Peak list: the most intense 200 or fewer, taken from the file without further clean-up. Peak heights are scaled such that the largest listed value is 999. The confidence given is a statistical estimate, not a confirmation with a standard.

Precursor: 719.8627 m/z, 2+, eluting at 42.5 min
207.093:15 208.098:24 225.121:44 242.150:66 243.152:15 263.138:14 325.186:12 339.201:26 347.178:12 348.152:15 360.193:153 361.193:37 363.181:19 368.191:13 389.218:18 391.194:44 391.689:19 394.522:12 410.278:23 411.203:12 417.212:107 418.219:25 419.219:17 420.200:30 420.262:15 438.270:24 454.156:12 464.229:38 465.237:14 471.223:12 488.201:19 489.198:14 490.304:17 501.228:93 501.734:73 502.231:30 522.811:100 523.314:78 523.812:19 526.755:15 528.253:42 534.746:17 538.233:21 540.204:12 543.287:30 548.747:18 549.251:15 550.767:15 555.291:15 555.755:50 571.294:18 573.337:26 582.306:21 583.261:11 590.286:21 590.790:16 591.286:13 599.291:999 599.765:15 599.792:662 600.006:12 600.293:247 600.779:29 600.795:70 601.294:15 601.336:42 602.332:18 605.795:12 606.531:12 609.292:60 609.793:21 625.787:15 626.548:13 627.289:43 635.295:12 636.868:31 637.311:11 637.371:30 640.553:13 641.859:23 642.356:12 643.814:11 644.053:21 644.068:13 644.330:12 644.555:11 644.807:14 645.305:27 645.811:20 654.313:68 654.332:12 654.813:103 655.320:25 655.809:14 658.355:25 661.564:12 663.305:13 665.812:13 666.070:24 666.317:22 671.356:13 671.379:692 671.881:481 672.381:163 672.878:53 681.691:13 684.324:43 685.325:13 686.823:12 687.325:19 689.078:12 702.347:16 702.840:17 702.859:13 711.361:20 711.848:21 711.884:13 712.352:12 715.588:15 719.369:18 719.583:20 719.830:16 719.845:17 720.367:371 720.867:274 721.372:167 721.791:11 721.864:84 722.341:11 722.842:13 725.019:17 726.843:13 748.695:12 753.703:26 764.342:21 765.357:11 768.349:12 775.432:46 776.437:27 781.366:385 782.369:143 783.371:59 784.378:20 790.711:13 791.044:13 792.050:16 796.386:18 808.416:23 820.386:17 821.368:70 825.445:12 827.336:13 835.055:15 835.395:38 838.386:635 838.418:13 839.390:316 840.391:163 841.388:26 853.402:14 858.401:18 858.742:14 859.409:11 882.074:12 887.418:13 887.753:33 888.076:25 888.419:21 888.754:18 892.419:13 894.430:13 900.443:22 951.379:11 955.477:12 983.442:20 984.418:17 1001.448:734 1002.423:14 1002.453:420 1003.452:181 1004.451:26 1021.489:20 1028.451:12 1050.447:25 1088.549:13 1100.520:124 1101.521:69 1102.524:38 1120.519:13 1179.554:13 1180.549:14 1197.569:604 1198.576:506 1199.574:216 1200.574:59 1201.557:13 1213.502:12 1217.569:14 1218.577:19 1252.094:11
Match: LQPVYGPGYTGMR
Confidence: almost certain, 99%
Modifications: none
Elemental formula: C65H99N17O18S
Calculated monoisotopic mass: 1437.7075 Da
Error: +2.3 ppm
Share of listed intensity explained: 63%
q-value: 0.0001
Stretches of unproven order: L1-Q2, P7-G8, G11-R13
Peak assignments:
| m/z | ion |
|---|---|
| 599.291 | y(11)++ |
| 1001.448 | y(9)+ |
| 599.792 | y(11)++ 13C |
| 838.386 | y(8)+ |
| 1197.569 | y(11)+ |
| 1198.576 | y(11)+ 13C |
| 1002.453 | y(9)+ 13C |
| 781.366 | y(7)+ |
| 839.390 | y(8)+ 13C |
| 600.293 | y(11)++ 13C2 |
| 1199.574 | y(11)+ 13C2 |
| 1003.452 | y(9)+ 13C2 |
| 840.391 | y(8)+ 13C2 |
| 360.193 | int(PVY) |
| 782.369 | y(7)+ 13C |
| 1100.520 | y(10)+ |
| 417.212 | int(PVYG) |
| 654.813 | y(12)-NH3++ |
| 501.228 | y(9)++ |
| 501.734 | y(9)++ 13C |
| 600.795 | y(11)++ 13C3 |
| 821.368 | y(8)-NH3+ |
| 1101.521 | y(10)+ 13C |
| 654.313 | y(12)-H2O++ |
| 242.150 | b(2)+ |
| 1200.574 | y(11)+ 13C3 |
| 783.371 | y(7)+ 13C2 |
| 225.121 | b(2)-NH3+ |
| 627.289 | y(5)+ |
| 601.336 | b(5)+ |
| 464.229 | y(4)+ |
| 1102.524 | y(10)+ 13C2 |
| 502.231 | y(9)++ 13C2 |
| 339.201 | b(3)+ |
| 841.388 | y(8)+ 13C3 |
| 573.337 | a(5)+ |
| 1004.451 | y(9)+ 13C3 |
| 418.219 | int(PVYG) 13C |
| 655.320 | y(12)-NH3++ 13C |
| 658.355 | b(6)+ |
| 438.270 | b(4)+ |
| 410.278 | a(4)+ |
| 590.286 | y(11)-H2O++ |
| 764.342 | y(7)-NH3+ |
| 784.378 | y(7)+ 13C3 |
| 983.442 | y(9)-H2O+ |
| 363.181 | y(3)+ |
| 820.386 | y(8)-H2O+ |
| 984.418 | y(9)-NH3+ |
| 590.790 | y(11)-H2O++ 13C |
| 550.767 | y(10)++ |
| 420.262 | b(4)-H2O+ |
| 243.152 | b(2)+ 13C |
| 1180.549 | y(11)-NH3+ |
| 465.237 | y(4)+ 13C |
| 263.138 | int(VY) |
| 1179.554 | y(11)-H2O+ |
| 591.286 | y(11)-H2O++ 13C2 |
| 325.186 | int(QPV) |

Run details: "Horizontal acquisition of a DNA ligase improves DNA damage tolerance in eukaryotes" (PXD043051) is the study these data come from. The sample was taken from Adineta vaga. Experimental condition: material: whole animal soluble protein extract. The sample was digested using trypsin. Spectra were acquired on timsTOF Pro.